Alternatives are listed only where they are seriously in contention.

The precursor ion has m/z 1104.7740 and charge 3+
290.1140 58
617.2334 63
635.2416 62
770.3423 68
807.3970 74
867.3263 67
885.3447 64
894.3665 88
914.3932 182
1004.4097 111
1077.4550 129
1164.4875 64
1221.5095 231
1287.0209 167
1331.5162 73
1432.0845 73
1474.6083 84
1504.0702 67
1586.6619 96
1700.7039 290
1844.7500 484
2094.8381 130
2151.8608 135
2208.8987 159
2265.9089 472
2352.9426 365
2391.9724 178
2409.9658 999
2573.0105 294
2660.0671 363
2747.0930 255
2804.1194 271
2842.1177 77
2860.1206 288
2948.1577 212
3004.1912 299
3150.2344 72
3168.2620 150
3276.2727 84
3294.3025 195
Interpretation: GSYGSGGSSYGSGGGSYGSGGGGGGHGSYGSGSSSGGYR [0.99]
Modified residues: none
Chemical formula: C133H186N44O57
Calculated monoisotopic mass: 3311.3008 Da
Mass error: -0.2 ppm
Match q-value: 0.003
Protein: Keratin, type II cytoskeletal 1 (KRT1, P04264)
Location: 550-588
Taxon: Homo sapiens
Precursor neutral mass: 3311.300 Da
Identified fragments:
290.1140,b3-H2O
635.2416,b8-H2O
770.3423,y8
885.3447,b10-H2O
894.3665,y21²⁺
914.3932,y10
1004.4097,y23²⁺
1077.4550,y11
1164.4875,y12
1221.5095,y13
1287.0209,y30²⁺
1586.6619,y18
1700.7039,y20
1844.7500,y22
2094.8381,y24
2151.8608,y25
2208.8987,y26
2265.9089,y27
2352.9426,y28
2391.9724,y29-H2O
2409.9658,y29
2573.0105,y30
2660.0671,y31
2747.0930,y32
2804.1194,y33
2948.1577,y35
3150.2344,y37-H2O
3168.2620,y37

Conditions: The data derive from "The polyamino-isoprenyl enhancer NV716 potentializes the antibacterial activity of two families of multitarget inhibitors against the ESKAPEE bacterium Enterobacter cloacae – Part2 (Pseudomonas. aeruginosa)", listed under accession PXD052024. Sample organism: Pseudomonas aeruginosa BWHPSA046. Sample conditions: strain: PAO1; material: total cell lysate; extract: streptavidin enrichment of desthiobiotin-clicked proteins. Protease for the digest: trypsin. MS used: Q Exactive Plus. Fragments with a clear isotope pattern were recalculated as singly charged ions.